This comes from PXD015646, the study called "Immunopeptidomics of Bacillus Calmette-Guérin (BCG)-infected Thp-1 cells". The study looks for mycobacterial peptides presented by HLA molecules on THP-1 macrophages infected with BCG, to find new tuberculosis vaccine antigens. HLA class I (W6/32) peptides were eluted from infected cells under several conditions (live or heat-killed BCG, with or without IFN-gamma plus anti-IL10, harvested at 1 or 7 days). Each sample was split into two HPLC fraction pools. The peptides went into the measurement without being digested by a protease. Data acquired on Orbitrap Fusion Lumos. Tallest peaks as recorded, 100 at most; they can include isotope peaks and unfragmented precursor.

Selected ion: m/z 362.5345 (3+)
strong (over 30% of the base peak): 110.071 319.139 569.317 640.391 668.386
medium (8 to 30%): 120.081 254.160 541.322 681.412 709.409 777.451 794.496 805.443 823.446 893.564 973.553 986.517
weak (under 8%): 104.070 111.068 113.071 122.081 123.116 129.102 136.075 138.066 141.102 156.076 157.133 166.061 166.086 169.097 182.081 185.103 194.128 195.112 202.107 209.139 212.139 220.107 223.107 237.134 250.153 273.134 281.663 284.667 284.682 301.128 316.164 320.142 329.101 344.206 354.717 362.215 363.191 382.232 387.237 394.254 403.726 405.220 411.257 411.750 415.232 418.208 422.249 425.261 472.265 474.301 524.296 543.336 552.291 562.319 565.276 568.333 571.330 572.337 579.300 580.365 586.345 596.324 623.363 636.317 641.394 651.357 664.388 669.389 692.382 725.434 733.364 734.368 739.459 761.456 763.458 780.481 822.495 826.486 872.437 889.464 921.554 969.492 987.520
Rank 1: VPRPAFVHY (prob. 99%)
Formula: C53H76N14O11; Theoretical neutral mass: 1084.5818 Da; Error: -0.1 ppm; Bonds covered: 8 of 8; Order taken from the database: none
Fragment assignments:
ion	m/z
a_6	640.39
b_6	668.39
imm H	110.07
PRPAF internal	569.32
y_2	319.14
imm F	120.08
y_8	986.52
imm Y	136.08
y_2-H2O	301.13
PRPA internal	422.25
b_6 M+1	669.39
PAFVH internal	552.29
y_6	733.36
PAF internal	316.16
a_6 M+1	641.39
y_1	182.08
y_8 M+1	987.52
y_7	889.46
PAFV internal	415.23
b_6-NH3	651.36
y_3	418.21
y_5	636.32
y_8-NH3	969.49
RPAF internal	472.27
y_4	565.28
y_7-NH3	872.44
y_2 M+1	320.14
y_6 M+1	734.37